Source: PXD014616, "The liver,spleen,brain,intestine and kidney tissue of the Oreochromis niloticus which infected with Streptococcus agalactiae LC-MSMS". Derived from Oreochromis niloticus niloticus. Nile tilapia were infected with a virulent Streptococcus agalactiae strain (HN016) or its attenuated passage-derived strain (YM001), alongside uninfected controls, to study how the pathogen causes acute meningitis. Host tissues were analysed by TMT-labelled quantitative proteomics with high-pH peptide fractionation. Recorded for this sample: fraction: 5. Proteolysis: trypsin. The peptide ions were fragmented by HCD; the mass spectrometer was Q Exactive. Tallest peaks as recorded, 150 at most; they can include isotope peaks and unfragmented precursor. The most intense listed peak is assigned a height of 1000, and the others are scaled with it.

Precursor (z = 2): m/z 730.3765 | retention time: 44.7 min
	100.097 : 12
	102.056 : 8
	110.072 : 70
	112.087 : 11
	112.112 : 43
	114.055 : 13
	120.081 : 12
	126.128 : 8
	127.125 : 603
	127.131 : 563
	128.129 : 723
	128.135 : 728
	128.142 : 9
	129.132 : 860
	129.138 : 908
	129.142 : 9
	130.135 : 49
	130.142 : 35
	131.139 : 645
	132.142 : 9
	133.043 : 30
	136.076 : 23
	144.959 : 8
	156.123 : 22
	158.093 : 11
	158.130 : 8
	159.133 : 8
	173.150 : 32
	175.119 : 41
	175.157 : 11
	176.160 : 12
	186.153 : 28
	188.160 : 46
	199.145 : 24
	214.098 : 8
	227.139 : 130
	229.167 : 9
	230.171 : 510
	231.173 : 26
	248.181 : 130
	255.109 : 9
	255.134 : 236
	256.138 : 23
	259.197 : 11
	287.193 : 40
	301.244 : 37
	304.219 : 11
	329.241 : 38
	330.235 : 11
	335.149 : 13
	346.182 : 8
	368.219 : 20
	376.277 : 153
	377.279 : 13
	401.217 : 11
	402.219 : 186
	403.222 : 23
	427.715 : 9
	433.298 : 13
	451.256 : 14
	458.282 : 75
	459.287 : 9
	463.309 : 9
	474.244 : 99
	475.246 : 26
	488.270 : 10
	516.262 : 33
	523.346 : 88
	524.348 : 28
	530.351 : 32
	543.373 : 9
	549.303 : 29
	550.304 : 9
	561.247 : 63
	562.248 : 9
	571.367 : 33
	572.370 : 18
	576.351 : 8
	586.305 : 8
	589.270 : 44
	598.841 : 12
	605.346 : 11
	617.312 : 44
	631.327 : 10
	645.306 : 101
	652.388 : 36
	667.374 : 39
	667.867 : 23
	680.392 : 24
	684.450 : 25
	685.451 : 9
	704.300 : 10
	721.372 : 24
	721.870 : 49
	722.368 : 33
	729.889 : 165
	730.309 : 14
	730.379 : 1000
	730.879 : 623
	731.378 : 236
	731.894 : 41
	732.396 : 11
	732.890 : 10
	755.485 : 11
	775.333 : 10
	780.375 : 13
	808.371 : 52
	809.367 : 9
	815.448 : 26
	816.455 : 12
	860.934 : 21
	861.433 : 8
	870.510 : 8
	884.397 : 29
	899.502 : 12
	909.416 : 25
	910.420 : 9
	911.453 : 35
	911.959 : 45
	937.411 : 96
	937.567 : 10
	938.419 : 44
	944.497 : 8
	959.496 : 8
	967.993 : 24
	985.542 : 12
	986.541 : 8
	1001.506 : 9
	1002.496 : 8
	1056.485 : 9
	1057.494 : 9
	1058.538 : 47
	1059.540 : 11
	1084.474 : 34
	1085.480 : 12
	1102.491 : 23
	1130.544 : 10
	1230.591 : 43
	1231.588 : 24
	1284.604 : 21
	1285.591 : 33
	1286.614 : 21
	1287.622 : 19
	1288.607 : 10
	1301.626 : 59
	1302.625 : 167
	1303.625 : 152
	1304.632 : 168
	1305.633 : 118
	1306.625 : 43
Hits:
  [TMT6plex]-GDNEYEFK[TMT6plex] (0.99)
PTMs: a TMT 6/10/11-plex tag on the N-terminus and a TMT 6/10/11-plex tag on K8 | Calculated mass: 1458.7397 Da | Mass error: -0.8 ppm | Backbone bonds with an ion: 7 of 7 | Taxon: Oreochromis niloticus | Neutral mass: 1458.738 Da | Residues whose order the peaks leave open: none
Interpreted peaks: 730.379 [parent^2], 129.138 [reporter], 129.132 [reporter], 128.135 [reporter], 128.129 [reporter], 131.139 [reporter], 730.879 [parent^2+i], 127.125 [reporter], 127.131 [reporter], 230.171 [intact tag], 731.378 [parent^2+2i], 402.219 [b2], 376.277 [y1], 645.306 [b4], 937.411 [b6], 523.346 [y2], 808.371 [b5], 721.870 [parent-NH3^2], 130.135 [reporter], 1058.538 [y6], 938.419 [b6+i], 617.312 [a4], 287.193 [b1], 652.388 [y3], 130.142 [reporter], 1084.474 [b7], 722.368 [parent-NH3^2+i], 516.262 [b3], 524.348 [y2+i], 231.173 [intact tag+i], 815.448 [y4], 909.416 [a6], 721.372 [parent-H2O^2], 136.076 [immonium Y], 403.222 [b2+i], 780.375 [a5], 377.279 [y1+i], 816.455 [y4+i], 1085.480 [b7+i], 120.081 [immonium F], 259.197 [a1], 1059.540 [y6+i], 488.270 [a3], 809.367 [b5+i], 1057.494 [a7+i], 132.142 [reporter+i], 1056.485 [a7], 128.142 [reporter], 910.420 [a6+i], 129.142 [reporter], 944.497 [y5], 102.056 [immonium E], 126.128 [reporter]